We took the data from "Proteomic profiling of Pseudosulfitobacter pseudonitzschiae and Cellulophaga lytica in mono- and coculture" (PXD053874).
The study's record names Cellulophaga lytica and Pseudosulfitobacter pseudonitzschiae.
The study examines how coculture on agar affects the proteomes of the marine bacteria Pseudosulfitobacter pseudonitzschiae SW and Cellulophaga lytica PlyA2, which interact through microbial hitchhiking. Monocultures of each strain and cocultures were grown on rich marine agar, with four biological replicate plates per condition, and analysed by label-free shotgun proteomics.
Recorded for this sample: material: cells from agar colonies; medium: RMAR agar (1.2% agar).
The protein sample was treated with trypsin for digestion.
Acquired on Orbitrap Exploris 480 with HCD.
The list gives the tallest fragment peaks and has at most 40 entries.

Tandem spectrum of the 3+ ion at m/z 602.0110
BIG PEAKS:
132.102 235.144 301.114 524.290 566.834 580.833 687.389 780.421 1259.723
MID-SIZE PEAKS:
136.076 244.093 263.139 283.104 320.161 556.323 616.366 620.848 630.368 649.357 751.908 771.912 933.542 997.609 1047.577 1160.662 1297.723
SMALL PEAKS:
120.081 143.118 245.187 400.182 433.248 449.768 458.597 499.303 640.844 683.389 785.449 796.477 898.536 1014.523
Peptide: YVGLLHLHNLVNEGIL
Conf.: firm
Modified residues: none
Chemical formula: C84H134N22O22
Theoretical neutral mass: 1803.0043 Da
Bonds covered: 12 of 15
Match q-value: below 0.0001
Protein match: KpsF/GutQ family protein (Celly_0031, F0RFC4)
Neutral mass: 1803.011 Da
Stretches of unproven order: Y1-V2, L5-H6, H8-N9
What each peak is: 132.10 y1 | 245.19 y2 | 263.14 b2 | 320.16 b3 | 433.25 b4 | 683.39 b6 | 796.48 b7 | 1047.58 b9 | 524.29 b9^2 | 1160.66 b10 | 580.83 b10^2 | 1259.72 b11 | 630.37 b11^2 | 687.39 b12^2 | 751.91 b13^2 | 780.42 b14^2 | 620.85 y11-H2O^2 | 771.91 b14-NH3^2 | 235.14 a2 | 244.09 NE internal | 283.10 NEG-H2O internal | 301.11 NEG internal | 400.18 VNEG internal | 136.08 imm Y